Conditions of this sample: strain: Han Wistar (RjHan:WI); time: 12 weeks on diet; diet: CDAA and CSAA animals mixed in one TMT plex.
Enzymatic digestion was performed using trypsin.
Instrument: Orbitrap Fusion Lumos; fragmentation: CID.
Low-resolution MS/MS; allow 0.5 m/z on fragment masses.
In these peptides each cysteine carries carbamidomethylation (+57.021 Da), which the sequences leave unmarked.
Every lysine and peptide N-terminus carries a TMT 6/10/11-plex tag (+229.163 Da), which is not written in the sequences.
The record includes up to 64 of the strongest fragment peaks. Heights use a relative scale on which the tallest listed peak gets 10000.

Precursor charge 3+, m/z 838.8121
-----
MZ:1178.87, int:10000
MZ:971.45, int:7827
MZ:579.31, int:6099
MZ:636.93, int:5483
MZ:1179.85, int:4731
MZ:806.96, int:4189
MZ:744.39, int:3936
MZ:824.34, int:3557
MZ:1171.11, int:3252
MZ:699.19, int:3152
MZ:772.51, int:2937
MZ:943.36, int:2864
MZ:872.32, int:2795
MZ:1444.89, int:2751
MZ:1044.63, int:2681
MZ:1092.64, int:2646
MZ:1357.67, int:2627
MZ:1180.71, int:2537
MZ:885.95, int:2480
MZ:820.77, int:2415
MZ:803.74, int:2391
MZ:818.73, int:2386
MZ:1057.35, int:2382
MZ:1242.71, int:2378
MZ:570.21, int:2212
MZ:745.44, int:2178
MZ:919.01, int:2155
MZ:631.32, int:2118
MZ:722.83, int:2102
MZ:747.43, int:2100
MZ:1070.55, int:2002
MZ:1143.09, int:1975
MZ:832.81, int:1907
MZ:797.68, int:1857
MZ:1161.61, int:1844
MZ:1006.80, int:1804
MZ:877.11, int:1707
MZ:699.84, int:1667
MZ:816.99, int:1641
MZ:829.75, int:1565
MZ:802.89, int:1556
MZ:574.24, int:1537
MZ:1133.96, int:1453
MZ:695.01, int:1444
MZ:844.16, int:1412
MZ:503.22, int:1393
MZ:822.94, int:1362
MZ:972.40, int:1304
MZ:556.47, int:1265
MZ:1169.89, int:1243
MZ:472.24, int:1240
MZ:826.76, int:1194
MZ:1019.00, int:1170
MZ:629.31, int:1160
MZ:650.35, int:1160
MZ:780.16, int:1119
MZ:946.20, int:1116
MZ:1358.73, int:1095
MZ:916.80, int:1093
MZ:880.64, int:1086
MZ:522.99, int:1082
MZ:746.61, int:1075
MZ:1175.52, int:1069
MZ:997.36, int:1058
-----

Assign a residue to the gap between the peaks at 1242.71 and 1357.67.
Gap: 114.96 | Match: aspartate (D) | Residue mass: 115.03

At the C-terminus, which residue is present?
R (arginine).

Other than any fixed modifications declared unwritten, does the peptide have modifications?
None.

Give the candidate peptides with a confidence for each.
TATAGIQVVGDDLTVTNPKR - 99%

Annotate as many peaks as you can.
971.45 = b8 or y16++, 579.31 = y8++, 636.93 = y9++, 744.39 = b6, 1171.11 = b19++, 772.51 = y12++, 943.36 = y6 or b17++, 872.32 = b7, 1444.89 = y11, 1044.63 = y7, 1092.64 = y19++, 1357.67 = b12, 885.95 = y14++, 1057.35 = y18++, 1242.71 = b11, 745.44 = b6 isotope, 631.32 = b5, 722.83 = y11++, 1070.55 = b9, 832.81 = parent-H2O+++, 1006.80 = y17++, 574.24 = b4, 503.22 = b3, 629.31 = y3, 1358.73 = b12 isotope, 522.99 = y7++

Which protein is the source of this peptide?
Alpha-enolase (Eno1, P04764), residues 308 to 327; it is shared, with other genes numbering 2.

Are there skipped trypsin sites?
The enzyme failed to cut after K19, giving a count of 1.

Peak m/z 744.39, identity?
It is b6 at m/z 744.39: the first 6 residues (TATAGI), charge 1+.

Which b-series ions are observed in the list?
b3, b4, b5, b6, b7, b9, b11, b12 and b19.